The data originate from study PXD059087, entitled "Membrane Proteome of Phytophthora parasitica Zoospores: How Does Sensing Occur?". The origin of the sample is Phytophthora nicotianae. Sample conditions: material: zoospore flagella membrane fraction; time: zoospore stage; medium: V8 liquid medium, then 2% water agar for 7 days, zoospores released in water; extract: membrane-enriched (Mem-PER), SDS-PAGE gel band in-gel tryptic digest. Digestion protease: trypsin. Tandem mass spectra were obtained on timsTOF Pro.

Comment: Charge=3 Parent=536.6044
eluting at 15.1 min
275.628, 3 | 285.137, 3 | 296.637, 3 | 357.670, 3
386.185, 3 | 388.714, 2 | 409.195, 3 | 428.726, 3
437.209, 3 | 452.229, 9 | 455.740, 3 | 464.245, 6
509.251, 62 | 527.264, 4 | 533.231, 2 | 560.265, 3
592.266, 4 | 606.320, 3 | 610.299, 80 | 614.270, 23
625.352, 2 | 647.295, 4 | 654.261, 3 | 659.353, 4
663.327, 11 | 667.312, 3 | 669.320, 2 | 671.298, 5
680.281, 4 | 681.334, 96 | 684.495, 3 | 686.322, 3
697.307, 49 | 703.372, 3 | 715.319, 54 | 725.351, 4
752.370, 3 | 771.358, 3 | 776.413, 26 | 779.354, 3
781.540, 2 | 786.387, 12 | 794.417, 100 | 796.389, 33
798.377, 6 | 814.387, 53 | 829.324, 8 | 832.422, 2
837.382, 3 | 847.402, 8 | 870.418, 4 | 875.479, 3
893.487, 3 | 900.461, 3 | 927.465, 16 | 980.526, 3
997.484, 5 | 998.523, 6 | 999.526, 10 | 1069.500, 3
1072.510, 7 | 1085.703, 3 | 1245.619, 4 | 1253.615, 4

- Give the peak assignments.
  y4 452.229 | y5 509.251 | y6 610.299 | y7 681.334 | y8 794.417 | y9 893.487 | b2 285.137 | b3 386.185 | b5 614.270 | b6 715.319 | b7 814.387 | b8 927.465 | b8++ 464.245 | b9 998.523 | y7-H2O 663.327 | y8-H2O 776.413 | y8-H2O++ 388.714 | y9-H2O 875.479 | b6-H2O 697.307 | b7-H2O 796.389

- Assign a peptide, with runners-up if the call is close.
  {"FHTNNTVLATGGYGR": "very strong, 99%"}

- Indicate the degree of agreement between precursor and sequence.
  Theoretical m/z = 536.6023, thus error = +3.8 ppm.

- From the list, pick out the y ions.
  y4, y5, y6, y7, y8 and y9.

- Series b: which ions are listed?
  b2, b3, b5, b6, b7, b8 and b9.